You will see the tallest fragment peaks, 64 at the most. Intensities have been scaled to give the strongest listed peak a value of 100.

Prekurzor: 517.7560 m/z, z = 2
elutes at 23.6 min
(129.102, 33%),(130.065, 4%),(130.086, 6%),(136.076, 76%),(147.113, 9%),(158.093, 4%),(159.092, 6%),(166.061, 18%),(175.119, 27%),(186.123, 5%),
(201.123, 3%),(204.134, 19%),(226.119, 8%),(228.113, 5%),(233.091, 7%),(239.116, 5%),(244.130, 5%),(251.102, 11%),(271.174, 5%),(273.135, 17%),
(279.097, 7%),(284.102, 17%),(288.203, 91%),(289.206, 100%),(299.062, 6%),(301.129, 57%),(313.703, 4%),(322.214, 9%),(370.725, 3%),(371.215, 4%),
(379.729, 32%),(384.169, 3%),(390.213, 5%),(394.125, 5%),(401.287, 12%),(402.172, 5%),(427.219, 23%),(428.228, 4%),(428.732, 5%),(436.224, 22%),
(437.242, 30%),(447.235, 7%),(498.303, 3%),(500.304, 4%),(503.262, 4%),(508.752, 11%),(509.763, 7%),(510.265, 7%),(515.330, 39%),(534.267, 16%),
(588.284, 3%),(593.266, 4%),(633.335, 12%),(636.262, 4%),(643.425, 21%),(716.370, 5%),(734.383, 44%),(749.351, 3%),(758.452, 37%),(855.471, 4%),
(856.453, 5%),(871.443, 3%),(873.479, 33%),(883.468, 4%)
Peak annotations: 147.113 [y1 +K] | 204.134 [y2 +G] | 390.213 [y3 +W] | 447.235 [y4 +G] | 534.267 [y5 +S] | 633.335 [y6 +V] | 734.383 [y7 +T] | 871.443 [y8 +H] | 436.224 [y8^2] | 301.129 [b2 +YH] | 129.102 [y1-H2O] | 130.086 [y1-NH3] | 186.123 [y2-H2O] | 716.370 [y7-H2O] | 427.219 [y8-H2O^2] | 384.169 [b3-H2O] | 273.135 [a2] | 508.752 [prec-H2O^2] | 226.119 [int(VSG-H2O)] | 244.130 [int(VSG)] | 136.076 [immonium Y] | 159.092 [immonium W]
Suggested sequence: YHTVSGWGK
Match probability: 0.99
Next best: none
Modified residues: none
Calculated monoisotopic mass: 1033.4981 Da
Explained intensity: 40%
Backbone bonds with an ion: 8 of 8
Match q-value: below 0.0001
Measured neutral mass: 1033.497 Da

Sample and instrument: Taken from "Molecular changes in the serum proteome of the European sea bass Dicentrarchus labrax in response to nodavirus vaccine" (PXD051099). Organism: Dicentrarchus labrax. Experimental condition: material: blood serum. The digesting enzyme was trypsin. The instrument in this experiment was Orbitrap Exploris 480.